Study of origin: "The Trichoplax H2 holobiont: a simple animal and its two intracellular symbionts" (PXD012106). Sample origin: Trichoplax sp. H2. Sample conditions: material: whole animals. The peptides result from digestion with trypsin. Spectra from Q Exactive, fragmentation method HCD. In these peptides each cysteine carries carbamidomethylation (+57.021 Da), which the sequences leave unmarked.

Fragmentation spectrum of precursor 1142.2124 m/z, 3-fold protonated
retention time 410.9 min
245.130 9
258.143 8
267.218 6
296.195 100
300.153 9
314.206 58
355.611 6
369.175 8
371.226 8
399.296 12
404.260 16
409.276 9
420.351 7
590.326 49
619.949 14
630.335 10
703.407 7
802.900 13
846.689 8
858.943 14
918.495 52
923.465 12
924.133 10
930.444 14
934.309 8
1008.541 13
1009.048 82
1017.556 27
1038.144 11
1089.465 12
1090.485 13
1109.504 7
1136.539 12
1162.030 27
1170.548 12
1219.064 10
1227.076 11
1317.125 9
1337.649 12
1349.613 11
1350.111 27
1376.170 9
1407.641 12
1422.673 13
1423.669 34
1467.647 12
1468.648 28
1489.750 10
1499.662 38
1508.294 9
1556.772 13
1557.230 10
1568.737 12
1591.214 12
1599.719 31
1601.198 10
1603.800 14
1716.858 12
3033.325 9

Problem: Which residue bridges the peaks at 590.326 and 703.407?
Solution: With a residue mass of 113.084, leucine or isoleucine (L/I) matches the gap of 113.081.

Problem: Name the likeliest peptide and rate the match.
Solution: IISIGEDNM(ox)ICMWEINTENQVSQLGETKR
Estimated confidence: good
Other candidates: IISIGEDNMICM(ox)WEINTENQVSQLGETKR (speculative)
Too few site-determining ions to place the modification firmly.

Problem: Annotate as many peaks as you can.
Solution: 258.143 is SIG internal | 296.195 is b(3)-H2O+ | 300.153 is IGE internal | 314.206 is b(3)+ | 371.226 is ISIG internal | 404.260 is y(3)+ | 409.276 is b(4)-H2O+ | 590.326 is y(5)+ | 630.335 is y(11)++ | 703.407 is y(6)+ | 858.943 is y(15)++ | 918.495 is y(8)+ | 923.465 is y(16)++ | 1017.556 is y(9)+ | 1136.539 is prec-NH3+++ | 1162.030 is y(19)++ | 1489.750 is y(13)+ | 1499.662 is y(25)++ | 1591.214 is y(27)-NH3++ | 1599.719 is y(27)++ | 1603.800 is y(14)+

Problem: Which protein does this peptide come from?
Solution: Lethal giant larvae homologue 2 domain-containing protein (TRIADDRAFT_31093, B3S8G3, Trichoplax adhaerens), residues 63 to 91.

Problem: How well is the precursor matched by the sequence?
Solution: The calculated m/z equals 1142.2109; accordingly, the error equals +1.3 ppm.